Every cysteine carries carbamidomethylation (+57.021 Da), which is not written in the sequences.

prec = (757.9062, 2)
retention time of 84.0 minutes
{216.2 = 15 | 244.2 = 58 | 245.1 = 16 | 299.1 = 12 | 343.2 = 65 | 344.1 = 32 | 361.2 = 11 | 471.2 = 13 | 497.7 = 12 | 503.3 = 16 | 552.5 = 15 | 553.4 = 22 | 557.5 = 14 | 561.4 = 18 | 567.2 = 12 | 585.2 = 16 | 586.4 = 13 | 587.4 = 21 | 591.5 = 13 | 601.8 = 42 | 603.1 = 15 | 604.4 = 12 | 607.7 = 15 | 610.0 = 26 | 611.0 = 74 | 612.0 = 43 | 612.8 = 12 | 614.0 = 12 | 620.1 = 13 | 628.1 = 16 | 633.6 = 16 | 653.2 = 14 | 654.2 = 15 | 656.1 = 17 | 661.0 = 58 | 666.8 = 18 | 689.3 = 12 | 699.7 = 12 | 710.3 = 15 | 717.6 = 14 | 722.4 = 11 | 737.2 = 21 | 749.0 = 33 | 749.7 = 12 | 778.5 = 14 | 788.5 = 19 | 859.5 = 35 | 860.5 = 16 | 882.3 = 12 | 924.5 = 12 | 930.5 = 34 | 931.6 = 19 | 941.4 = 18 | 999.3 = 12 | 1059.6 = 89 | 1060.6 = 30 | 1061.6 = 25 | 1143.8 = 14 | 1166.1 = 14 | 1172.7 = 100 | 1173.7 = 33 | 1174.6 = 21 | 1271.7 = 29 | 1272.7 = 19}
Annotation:
216.2 a2
244.2 b2
343.2 b3
361.2 y3
585.2 b5
710.3 b7-NH3
749.0 prec-H2O^2+
788.5 y7
859.5 y8
860.5 y8 M+1
930.5 y9
931.6 y9 M+1
1059.6 y10
1060.6 y10 M+1
1172.7 y11
1173.7 y11 M+1
1271.7 y12
1272.7 y12 M+1
ID: NEVIEAANEALLTK
Estimated probability: 0.99
Could also be: none
PTMs: none
Molecular formula: C65H111N17O24
Theoretical neutral mass: 1513.7988 Da
Observed mass: 1513.798 Da
Stretches of unproven order: N1-E2, N8-L11, L12-K14

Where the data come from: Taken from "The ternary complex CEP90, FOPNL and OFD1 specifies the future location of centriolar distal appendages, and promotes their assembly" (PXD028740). Biological source: Homo sapiens. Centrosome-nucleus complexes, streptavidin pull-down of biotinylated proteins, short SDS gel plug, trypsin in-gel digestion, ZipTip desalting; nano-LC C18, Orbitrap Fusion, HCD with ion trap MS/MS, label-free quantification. Sample details: strain: HEK293 Flp-In T-REx; material: centrosome-nucleus complexes; extract: streptavidin pull-down (BioID). The digest was prepared with trypsin. MS instrument: Orbitrap Fusion | fragmentation: CID. Fragment tolerance: 0.5 m/z.